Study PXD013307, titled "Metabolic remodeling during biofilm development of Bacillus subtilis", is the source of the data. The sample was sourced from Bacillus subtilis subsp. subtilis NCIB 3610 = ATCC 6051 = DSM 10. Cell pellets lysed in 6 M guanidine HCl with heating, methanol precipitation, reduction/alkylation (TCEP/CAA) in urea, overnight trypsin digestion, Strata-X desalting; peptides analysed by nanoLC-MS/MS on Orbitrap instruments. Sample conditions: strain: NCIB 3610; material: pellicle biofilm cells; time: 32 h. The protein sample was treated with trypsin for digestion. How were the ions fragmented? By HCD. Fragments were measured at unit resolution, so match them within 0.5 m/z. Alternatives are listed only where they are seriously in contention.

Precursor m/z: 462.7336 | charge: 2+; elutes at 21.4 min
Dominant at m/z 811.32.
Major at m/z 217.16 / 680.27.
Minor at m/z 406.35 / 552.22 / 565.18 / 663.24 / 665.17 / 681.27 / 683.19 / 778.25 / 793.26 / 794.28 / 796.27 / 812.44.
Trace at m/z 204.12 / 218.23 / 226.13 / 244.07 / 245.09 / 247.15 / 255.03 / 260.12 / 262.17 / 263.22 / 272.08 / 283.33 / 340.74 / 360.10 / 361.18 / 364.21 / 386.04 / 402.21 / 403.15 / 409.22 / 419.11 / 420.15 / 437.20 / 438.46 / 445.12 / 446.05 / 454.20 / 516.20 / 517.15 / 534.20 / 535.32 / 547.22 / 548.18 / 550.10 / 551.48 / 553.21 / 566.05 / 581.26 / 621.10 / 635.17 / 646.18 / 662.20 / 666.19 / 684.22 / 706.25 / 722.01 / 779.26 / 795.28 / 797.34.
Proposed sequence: IMDRFDK
Reliability: 99%
Could also be: none close
PTMs: none; Calculated monoisotopic mass: 923.4535 Da; Error: -0.9 ppm; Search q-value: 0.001; Organism: Bacillus subtilis; Order taken from the database: none
Fragment matches:
811.32,y6
680.27,y5
217.16,a2
778.25,b6
812.44,y6 iso1
406.35,y6++
681.27,y5 iso1
793.26,y6-H2O
565.18,y4
663.24,b5
662.20,y5-H2O
779.26,b6 iso1
516.20,b4
262.17,y2
409.22,y3
360.10,b3
566.05,y4 iso1
548.18,y4-NH3
244.07,y2-H2O
517.15,b4 iso1